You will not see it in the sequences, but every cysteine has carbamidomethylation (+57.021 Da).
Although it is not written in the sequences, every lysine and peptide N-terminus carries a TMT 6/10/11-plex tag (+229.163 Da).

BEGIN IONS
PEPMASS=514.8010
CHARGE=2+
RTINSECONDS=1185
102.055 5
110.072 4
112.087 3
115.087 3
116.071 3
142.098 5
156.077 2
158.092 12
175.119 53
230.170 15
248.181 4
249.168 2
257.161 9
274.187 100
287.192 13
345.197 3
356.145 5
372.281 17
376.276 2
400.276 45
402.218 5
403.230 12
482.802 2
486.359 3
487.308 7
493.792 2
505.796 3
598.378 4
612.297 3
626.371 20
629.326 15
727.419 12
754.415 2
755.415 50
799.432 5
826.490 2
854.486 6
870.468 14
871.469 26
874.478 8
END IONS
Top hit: GIPEEVR
Confidence in the match: 99%
Next best: -
Mods: only the fixed ones | Elemental formula: C42[13C]4H78N11[15N]O14 | Matched intensity: 80% | Cleavages seen: 5 of 6 | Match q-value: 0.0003 | Neutral mass: 1027.587 Da
Ion assignments:
274.187 y2
175.119 y1
755.415 b5
400.276 b2
626.371 b4
372.281 a2
230.170 intact tag
629.326 y5
287.192 b1
158.092 y1-NH3
403.230 y3
727.419 a5
257.161 y2-NH3
854.486 b6
102.055 Imm-E
356.145 PEE internal
598.378 a4
505.796 precursor-H2O^2+
112.087 Imm-R-NH3
612.297 y5-NH3
826.490 a6

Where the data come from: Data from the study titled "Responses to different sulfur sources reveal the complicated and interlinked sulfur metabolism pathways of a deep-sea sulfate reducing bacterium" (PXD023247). Sample from Oceanidesulfovibrio marinus. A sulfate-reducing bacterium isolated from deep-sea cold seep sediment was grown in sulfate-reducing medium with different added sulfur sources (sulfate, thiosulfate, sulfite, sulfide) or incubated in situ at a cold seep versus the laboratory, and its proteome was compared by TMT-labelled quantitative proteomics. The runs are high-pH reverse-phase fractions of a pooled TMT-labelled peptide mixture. Peptides were produced with trypsin as the protease. Run on Q Exactive Plus, fragmented with HCD.